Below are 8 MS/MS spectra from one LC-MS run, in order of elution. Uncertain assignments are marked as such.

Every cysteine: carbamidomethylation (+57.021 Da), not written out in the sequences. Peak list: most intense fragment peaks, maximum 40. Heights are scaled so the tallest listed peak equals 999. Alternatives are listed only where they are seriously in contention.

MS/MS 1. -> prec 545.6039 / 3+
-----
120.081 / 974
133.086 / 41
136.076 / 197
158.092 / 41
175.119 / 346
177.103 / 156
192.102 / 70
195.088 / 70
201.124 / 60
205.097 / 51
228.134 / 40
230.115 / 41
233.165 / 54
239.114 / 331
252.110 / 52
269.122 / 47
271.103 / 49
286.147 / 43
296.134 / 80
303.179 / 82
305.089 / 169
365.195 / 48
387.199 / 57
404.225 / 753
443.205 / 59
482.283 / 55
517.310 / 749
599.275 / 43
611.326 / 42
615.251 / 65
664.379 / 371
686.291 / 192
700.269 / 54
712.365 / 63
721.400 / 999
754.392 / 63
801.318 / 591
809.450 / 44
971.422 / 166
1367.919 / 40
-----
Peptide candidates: {"THGFS(+27.99)GADLGFITQR": "85%"}
Calculated monoisotopic mass: 1633.7849 Da | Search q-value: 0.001 | Neutral mass: 1633.790 Da
Ion assignments:
-----
120.081 / 974 Imm-F
133.086 / 41 n/a
136.076 / 197 n/a
158.092 / 41 y1-NH3
175.119 / 346 y1
177.103 / 156 int. GF-CO
192.102 / 70 n/a
195.088 / 70 int. HG
201.124 / 60 n/a
205.097 / 51 int. GF
228.134 / 40 n/a
230.115 / 41 int. TQ
233.165 / 54 n/a
239.114 / 331 b2
252.110 / 52 n/a
269.122 / 47 n/a
271.103 / 49 n/a
286.147 / 43 n/a
296.134 / 80 b3
303.179 / 82 y2
305.089 / 169 n/a
365.195 / 48 n/a
387.199 / 57 y3-NH3
404.225 / 753 y3
443.205 / 59 b4
482.283 / 55 n/a
517.310 / 749 y4
599.275 / 43 n/a
611.326 / 42 n/a
615.251 / 65 b6
664.379 / 371 y5
686.291 / 192 b7
700.269 / 54 n/a
712.365 / 63 n/a
721.400 / 999 y6
754.392 / 63 n/a
801.318 / 591 b8
809.450 / 44 n/a
971.422 / 166 b10
1367.919 / 40 n/a
-----

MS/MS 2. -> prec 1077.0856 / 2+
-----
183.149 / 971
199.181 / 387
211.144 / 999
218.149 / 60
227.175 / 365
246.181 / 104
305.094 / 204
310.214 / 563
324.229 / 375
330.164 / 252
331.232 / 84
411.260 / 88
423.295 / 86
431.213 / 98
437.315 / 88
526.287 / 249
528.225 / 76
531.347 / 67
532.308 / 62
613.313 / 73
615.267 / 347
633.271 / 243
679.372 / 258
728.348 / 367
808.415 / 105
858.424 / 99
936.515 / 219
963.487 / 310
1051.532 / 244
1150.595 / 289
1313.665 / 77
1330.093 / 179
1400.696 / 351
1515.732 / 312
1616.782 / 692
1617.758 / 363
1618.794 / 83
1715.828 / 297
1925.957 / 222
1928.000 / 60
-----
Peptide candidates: {"LLPIVTDSYVDKEFGTGAVK picked at isotope +1": "99%"}
Calculated monoisotopic mass: 2151.1463 Da | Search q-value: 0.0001 | Neutral mass: 2152.157 Da (M+1 peak)
Ion assignments:
-----
183.149 / 971 int. LP-CO
199.181 / 387 a2
211.144 / 999 int. LP
218.149 / 60 n/a
227.175 / 365 b2
246.181 / 104 y2
305.094 / 204 n/a
310.214 / 563 int. PIV
324.229 / 375 b3
330.164 / 252 n/a
331.232 / 84 n/a
411.260 / 88 int. PIVT
423.295 / 86 int. LPIV
431.213 / 98 n/a
437.315 / 88 b4
526.287 / 249 int. PIVTD
528.225 / 76 n/a
531.347 / 67 n/a
532.308 / 62 y6
613.313 / 73 int. PIVTDS
615.267 / 347 n/a
633.271 / 243 n/a
679.372 / 258 y7
728.348 / 367 n/a
808.415 / 105 y8
858.424 / 99 y16++
936.515 / 219 y9
963.487 / 310 y18++
1051.532 / 244 y10
1150.595 / 289 y11
1313.665 / 77 y12
1330.093 / 179 n/a
1400.696 / 351 y13
1515.732 / 312 y14
1616.782 / 692 y15
1617.758 / 363 n/a
1618.794 / 83 n/a
1715.828 / 297 y16
1925.957 / 222 y18
1928.000 / 60 n/a
-----

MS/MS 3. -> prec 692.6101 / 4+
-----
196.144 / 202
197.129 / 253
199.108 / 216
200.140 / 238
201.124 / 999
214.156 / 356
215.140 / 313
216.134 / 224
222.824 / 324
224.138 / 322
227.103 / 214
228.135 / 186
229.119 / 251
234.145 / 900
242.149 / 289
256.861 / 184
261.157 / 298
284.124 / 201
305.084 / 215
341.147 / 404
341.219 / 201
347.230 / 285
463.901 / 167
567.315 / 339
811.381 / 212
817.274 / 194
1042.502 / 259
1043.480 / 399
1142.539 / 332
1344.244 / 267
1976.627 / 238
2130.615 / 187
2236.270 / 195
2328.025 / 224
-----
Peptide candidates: {"DLKPENILLHQSGHIM(+15.99)LSDFDLSK picked at isotope +1": "55%"}
Neutral mass: 2766.411 Da (M+1 peak)
Ion assignments:
-----
196.144 / 202 n/a
197.129 / 253 n/a
199.108 / 216 n/a
200.140 / 238 n/a
201.124 / 999 a2
214.156 / 356 n/a
215.140 / 313 n/a
216.134 / 224 y2-H2O
222.824 / 324 n/a
224.138 / 322 n/a
227.103 / 214 n/a
228.135 / 186 n/a
229.119 / 251 b2
234.145 / 900 y2
242.149 / 289 n/a
256.861 / 184 n/a
261.157 / 298 n/a
284.124 / 201 n/a
305.084 / 215 n/a
341.147 / 404 int. PEN
341.219 / 201 int. NIL
347.230 / 285 y3
463.901 / 167 n/a
567.315 / 339 int. PENIL
811.381 / 212 y7
817.274 / 194 n/a
1042.502 / 259 n/a
1043.480 / 399 n/a
1142.539 / 332 n/a
1344.244 / 267 n/a
1976.627 / 238 n/a
2130.615 / 187 n/a
2236.270 / 195 n/a
2328.025 / 224 n/a
-----

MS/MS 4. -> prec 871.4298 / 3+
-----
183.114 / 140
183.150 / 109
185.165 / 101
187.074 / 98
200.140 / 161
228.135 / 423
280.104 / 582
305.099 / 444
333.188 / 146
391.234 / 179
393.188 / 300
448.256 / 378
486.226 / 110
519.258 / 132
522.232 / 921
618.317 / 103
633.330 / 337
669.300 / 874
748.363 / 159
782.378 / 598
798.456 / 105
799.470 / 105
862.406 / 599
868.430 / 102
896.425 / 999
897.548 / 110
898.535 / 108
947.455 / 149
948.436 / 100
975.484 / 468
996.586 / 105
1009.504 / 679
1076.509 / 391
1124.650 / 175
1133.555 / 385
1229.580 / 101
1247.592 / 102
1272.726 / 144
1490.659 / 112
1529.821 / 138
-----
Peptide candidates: {"(+27.99)-HNLEFINILNENGTLNDNAGPFK": "80%"}
Neutral mass: 2611.268 Da
Ion assignments:
-----
183.114 / 140 n/a
183.150 / 109 n/a
185.165 / 101 n/a
187.074 / 98 n/a
200.140 / 161 int. NL-CO
228.135 / 423 int. NL
280.104 / 582 b2
305.099 / 444 n/a
333.188 / 146 n/a
391.234 / 179 y3
393.188 / 300 b3
448.256 / 378 y4
486.226 / 110 n/a
519.258 / 132 n/a
522.232 / 921 b4
618.317 / 103 n/a
633.330 / 337 y6
669.300 / 874 b5
748.363 / 159 y7
782.378 / 598 b6
798.456 / 105 n/a
799.470 / 105 n/a
862.406 / 599 y8
868.430 / 102 a7
896.425 / 999 b7
897.548 / 110 n/a
898.535 / 108 n/a
947.455 / 149 n/a
948.436 / 100 n/a
975.484 / 468 y9
996.586 / 105 n/a
1009.504 / 679 b8
1076.509 / 391 n/a
1124.650 / 175 n/a
1133.555 / 385 y11
1229.580 / 101 y12-H2O
1247.592 / 102 y12
1272.726 / 144 n/a
1490.659 / 112 n/a
1529.821 / 138 n/a
-----

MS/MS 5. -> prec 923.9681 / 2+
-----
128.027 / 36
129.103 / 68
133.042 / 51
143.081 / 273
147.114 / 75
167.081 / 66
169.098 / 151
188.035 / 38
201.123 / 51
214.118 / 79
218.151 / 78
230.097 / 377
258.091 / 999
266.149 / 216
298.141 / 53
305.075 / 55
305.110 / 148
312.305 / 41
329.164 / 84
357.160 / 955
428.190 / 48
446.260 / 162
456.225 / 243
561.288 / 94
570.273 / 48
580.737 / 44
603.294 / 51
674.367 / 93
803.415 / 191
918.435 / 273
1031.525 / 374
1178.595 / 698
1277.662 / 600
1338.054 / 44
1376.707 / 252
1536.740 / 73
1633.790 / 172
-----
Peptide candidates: {"AAAPCVVFLDELDS(+27.99)IAK": "90%"}
Calculated monoisotopic mass: 1845.9183 Da | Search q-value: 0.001 | Neutral mass: 1845.922 Da
Ion assignments:
-----
128.027 / 36 n/a
129.103 / 68 y1-H2O
133.042 / 51 Imm-C(cam)
143.081 / 273 b2
147.114 / 75 y1
167.081 / 66 n/a
169.098 / 151 int. AP
188.035 / 38 n/a
201.123 / 51 y2-NH3
214.118 / 79 b3
218.151 / 78 y2
230.097 / 377 int. PC-CO
258.091 / 999 int. PC
266.149 / 216 n/a
298.141 / 53 n/a
305.075 / 55 n/a
305.110 / 148 n/a
312.305 / 41 n/a
329.164 / 84 n/a
357.160 / 955 int. PCV
428.190 / 48 n/a
446.260 / 162 y4
456.225 / 243 int. PCVV
561.288 / 94 y5
570.273 / 48 b6
580.737 / 44 n/a
603.294 / 51 int. PCVVF
674.367 / 93 y6
803.415 / 191 y7
918.435 / 273 y8
1031.525 / 374 y9
1178.595 / 698 y10
1277.662 / 600 y11
1338.054 / 44 n/a
1376.707 / 252 y12
1536.740 / 73 y13
1633.790 / 172 y14
-----

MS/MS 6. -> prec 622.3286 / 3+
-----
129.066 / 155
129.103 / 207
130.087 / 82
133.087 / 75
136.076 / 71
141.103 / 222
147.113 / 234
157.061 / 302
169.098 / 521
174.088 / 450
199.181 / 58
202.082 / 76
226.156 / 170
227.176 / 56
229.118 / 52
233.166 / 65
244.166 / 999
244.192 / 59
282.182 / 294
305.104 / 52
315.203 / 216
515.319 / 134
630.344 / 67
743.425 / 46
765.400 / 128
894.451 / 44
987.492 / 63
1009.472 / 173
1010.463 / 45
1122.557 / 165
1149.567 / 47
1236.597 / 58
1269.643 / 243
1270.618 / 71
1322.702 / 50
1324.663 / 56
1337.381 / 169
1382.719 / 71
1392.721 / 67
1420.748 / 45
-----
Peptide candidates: {"NSPAIIFIDEIDSIAPK with a sodium ion in place of a proton (+21.982 Da) (unlocalised)": "90%"}
Neutral mass: 1863.964 Da
Ion assignments:
-----
129.066 / 155 n/a
129.103 / 207 y1-H2O
130.087 / 82 y1-NH3
133.087 / 75 n/a
136.076 / 71 n/a
141.103 / 222 int. PA-CO
147.113 / 234 y1
157.061 / 302 n/a
169.098 / 521 int. PA
174.088 / 450 a2
199.181 / 58 int. II-CO
202.082 / 76 b2
226.156 / 170 y2-H2O
227.176 / 56 int. II
229.118 / 52 int. ID
233.166 / 65 n/a
244.166 / 999 y2
244.192 / 59 n/a
282.182 / 294 int. PAI
305.104 / 52 n/a
315.203 / 216 y3
515.319 / 134 y5
630.344 / 67 y6
743.425 / 46 y7
765.400 / 128 n/a
894.451 / 44 y8
987.492 / 63 n/a
1009.472 / 173 y9
1010.463 / 45 n/a
1122.557 / 165 b10
1149.567 / 47 n/a
1236.597 / 58 n/a
1269.643 / 243 y11
1270.618 / 71 n/a
1322.702 / 50 n/a
1324.663 / 56 n/a
1337.381 / 169 n/a
1382.719 / 71 y12
1392.721 / 67 n/a
1420.748 / 45 n/a
-----

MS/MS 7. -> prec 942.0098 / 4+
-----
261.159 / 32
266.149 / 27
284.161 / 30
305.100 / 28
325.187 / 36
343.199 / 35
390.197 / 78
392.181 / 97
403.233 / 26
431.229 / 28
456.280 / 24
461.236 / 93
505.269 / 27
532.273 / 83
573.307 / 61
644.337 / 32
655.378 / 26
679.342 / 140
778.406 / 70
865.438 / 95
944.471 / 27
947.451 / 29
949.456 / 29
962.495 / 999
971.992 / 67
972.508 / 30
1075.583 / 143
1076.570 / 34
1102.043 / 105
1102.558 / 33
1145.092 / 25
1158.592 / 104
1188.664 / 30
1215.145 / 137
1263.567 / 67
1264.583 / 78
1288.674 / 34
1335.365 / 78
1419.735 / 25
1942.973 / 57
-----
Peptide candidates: {"ALSAIQAIAQHSEVSAHVEPYLIFLLPSVFAAAGDK picked at isotope +1": "90%"}
Calculated monoisotopic mass: 3762.9985 Da | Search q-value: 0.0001 | Neutral mass: 3764.010 Da (M+1 peak)
Ion assignments:
-----
261.159 / 32 int. IF
266.149 / 27 int. PSV-H2O
284.161 / 30 int. PSV
305.100 / 28 n/a
325.187 / 36 b4-H2O
343.199 / 35 b4
390.197 / 78 y4
392.181 / 97 n/a
403.233 / 26 n/a
431.229 / 28 int. PSVF
456.280 / 24 b5
461.236 / 93 y5
505.269 / 27 n/a
532.273 / 83 y6
573.307 / 61 n/a
644.337 / 32 n/a
655.378 / 26 b7
679.342 / 140 y7
778.406 / 70 y8
865.438 / 95 y9
944.471 / 27 y10-H2O
947.451 / 29 n/a
949.456 / 29 n/a
962.495 / 999 y10
971.992 / 67 b19++
972.508 / 30 n/a
1075.583 / 143 y11
1076.570 / 34 n/a
1102.043 / 105 b21++
1102.558 / 33 n/a
1145.092 / 25 n/a
1158.592 / 104 b22++
1188.664 / 30 y12
1215.145 / 137 b23++
1263.567 / 67 n/a
1264.583 / 78 n/a
1288.674 / 34 b24++
1335.365 / 78 n/a
1419.735 / 25 b14
1942.973 / 57 b19
-----

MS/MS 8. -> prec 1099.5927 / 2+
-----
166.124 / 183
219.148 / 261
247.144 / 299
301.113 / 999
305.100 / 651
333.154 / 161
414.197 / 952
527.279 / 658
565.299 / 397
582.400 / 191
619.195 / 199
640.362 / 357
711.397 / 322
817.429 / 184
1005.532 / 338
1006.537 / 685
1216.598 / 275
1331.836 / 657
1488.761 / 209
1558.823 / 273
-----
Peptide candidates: {"(+27.99)-SNAIILAVTAANVDLANSDGLK": "40%"}
Neutral mass: 2197.171 Da
Ion assignments:
-----
166.124 / 183 n/a
219.148 / 261 n/a
247.144 / 299 n/a
301.113 / 999 b3
305.100 / 651 n/a
333.154 / 161 n/a
414.197 / 952 b4
527.279 / 658 b5
565.299 / 397 n/a
582.400 / 191 n/a
619.195 / 199 n/a
640.362 / 357 b6
711.397 / 322 b7
817.429 / 184 y8
1005.532 / 338 n/a
1006.537 / 685 n/a
1216.598 / 275 y12
1331.836 / 657 n/a
1488.761 / 209 n/a
1558.823 / 273 y16
-----

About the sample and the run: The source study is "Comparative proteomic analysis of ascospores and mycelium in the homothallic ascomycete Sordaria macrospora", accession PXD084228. In terms of species, the sample is from Sordaria macrospora. The study compares the proteomes of wild-type Sordaria macrospora sexual spores (ascospores) and vegetative mycelium to understand spore stress resistance. Three biological replicates per stage were analysed by label-free quantitative LC-MS after gel fractionation of each sample. Conditions of this sample: genotype: wild type; medium: SWG medium. Digestion was done with trypsin. The spectra come from Q Exactive HF, and fragmentation was by HCD.